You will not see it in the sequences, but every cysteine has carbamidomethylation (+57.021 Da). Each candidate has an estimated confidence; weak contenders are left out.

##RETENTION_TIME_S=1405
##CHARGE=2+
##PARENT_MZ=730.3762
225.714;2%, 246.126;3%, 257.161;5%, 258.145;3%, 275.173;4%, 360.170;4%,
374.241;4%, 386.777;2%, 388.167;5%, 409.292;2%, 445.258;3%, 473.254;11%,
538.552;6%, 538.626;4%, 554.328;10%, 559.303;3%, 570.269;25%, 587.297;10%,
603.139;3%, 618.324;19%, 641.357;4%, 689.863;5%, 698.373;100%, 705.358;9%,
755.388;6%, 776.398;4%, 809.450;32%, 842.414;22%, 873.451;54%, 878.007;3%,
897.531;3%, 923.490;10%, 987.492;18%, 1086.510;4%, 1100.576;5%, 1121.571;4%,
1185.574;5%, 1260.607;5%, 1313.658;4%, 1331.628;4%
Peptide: KACLNPASPM(ox)VQK [99%]
Modifications: oxidation on M10; Theoretical neutral mass: 1458.7323 Da; Matched intensity: 91%; Bond coverage: 10 of 12; Source protein: C-X-C motif chemokine 3 (CXCL3, P19876); Location: 83-95
Interpreted peaks:
  275.173 y2
  374.241 y3
  618.324 y5
  705.358 y6
  776.398 y7
  873.451 y8
  987.492 y9
  1100.576 y10
  1260.607 y11
  1331.628 y12
  360.170 b3
  473.254 b4
  587.297 b5
  755.388 b7
  842.414 b8
  1086.510 b10
  1185.574 b11
  257.161 y2-H2O
  258.145 y2-NH3
  554.328 y5-CH4SO
  641.357 y6-CH4SO
  809.450 y8-CH4SO
  923.490 y9-CH4SO
  570.269 b5-NH3
  1121.571 b11-CH4SO
  445.258 a4
  559.303 a5
  698.373 precursor-CH4SO++
  388.167 CLN internal

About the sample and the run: The specimen is from Homo sapiens. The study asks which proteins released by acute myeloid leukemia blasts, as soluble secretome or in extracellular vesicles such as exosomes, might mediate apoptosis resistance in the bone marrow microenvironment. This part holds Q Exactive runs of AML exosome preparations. The peptides come from proteins digested with trypsin. How were the ions fragmented? By HCD.